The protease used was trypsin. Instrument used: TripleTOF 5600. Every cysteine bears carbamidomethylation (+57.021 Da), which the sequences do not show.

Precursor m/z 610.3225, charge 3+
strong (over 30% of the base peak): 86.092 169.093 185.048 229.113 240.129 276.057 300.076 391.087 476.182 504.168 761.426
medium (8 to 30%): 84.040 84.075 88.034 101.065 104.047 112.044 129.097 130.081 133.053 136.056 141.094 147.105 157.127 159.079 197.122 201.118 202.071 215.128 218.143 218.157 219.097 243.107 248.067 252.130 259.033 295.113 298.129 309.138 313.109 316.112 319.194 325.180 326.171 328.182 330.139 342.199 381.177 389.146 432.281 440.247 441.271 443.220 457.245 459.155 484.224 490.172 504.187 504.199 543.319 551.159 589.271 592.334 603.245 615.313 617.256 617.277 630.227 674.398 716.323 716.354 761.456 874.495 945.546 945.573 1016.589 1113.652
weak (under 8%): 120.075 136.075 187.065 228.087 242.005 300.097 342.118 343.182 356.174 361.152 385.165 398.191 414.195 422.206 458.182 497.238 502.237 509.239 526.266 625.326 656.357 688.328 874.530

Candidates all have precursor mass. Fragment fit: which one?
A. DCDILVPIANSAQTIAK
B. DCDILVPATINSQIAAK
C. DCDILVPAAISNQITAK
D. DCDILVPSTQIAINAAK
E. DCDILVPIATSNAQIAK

Answer: C
Looking at matched b and y ions, we get 6 for A, 6 for B, 10 for C, 5 for D and 5 for E.

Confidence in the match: high
Ions assigned:
* 101.07 = y2-17(2+)
* 201.12 = y2-17
* 248.07 = a2
* 319.19 = y3
* 330.14 = SNQ internal
* 342.20 = DIL internal
* 389.15 = CDI internal
* 391.09 = b3
* 432.28 = y4
* 440.25 = PAAIS internal
* 441.27 = DILV internal
* 443.22 = ISNQ internal
* 476.18 = a4
* 504.17 = b4
* 543.32 = y5-17
* 617.26 = b5
* 656.36 = y6-18
* 688.33 = a6
* 716.32 = b6
* 761.43 = y7
* 874.50 = y8
* 945.55 = y9
* 1016.59 = y10